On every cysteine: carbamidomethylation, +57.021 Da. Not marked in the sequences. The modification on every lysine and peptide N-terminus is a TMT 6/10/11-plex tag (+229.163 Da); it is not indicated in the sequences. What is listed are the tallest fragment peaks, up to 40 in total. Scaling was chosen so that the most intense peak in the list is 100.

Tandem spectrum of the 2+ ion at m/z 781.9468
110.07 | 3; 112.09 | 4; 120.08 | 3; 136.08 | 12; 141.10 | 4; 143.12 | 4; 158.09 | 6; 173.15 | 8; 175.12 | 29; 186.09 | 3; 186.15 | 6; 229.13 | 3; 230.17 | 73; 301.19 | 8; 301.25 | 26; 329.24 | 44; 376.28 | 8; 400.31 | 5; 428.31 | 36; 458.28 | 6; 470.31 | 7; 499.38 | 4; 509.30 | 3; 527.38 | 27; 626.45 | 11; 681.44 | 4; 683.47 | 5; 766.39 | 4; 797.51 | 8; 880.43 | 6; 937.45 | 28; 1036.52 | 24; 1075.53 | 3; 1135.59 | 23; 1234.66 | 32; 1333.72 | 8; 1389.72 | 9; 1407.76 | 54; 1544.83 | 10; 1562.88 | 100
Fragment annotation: 175.12 is y(1), 766.39 is y(8), 880.43 is y(10), 937.45 is y(11), 1036.52 is y(12), 1135.59 is y(13), 1234.66 is y(14), 329.24 is b(1), 428.31 is b(2), 527.38 is b(3), 626.45 is b(4), 683.47 is b(5), 797.51 is b(7), 158.09 is y(1)-NH3, 229.13 is y(2)-NH3, 301.25 is a(1), 400.31 is a(2), 499.38 is a(3), 1562.88 is p, 186.09 is internal-GGA, 112.09 is R-NH3 immonium, 136.08 is Y immonium, 230.17 is whole tag
Leading candidate: VVVVGGGYGGATAAR, 0.99
Modified residues: only the fixed ones
Chemical formula: C66[13C]4H116N19[15N]O20
Calculated monoisotopic mass: 1561.8779 Da
Precursor mass error: +0.7 ppm
Explained intensity: 77%
Backbone bonds with an ion: 7 of 14

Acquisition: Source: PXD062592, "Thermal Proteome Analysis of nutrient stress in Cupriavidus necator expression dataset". The sample derives from Cupriavidus necator H16. Conditions of this sample: strain: H16; material: cells. Peptides were generated by digestion with trypsin. MS used: Q Exactive. The software merged each recognised isotope cluster into one peak at charge 1.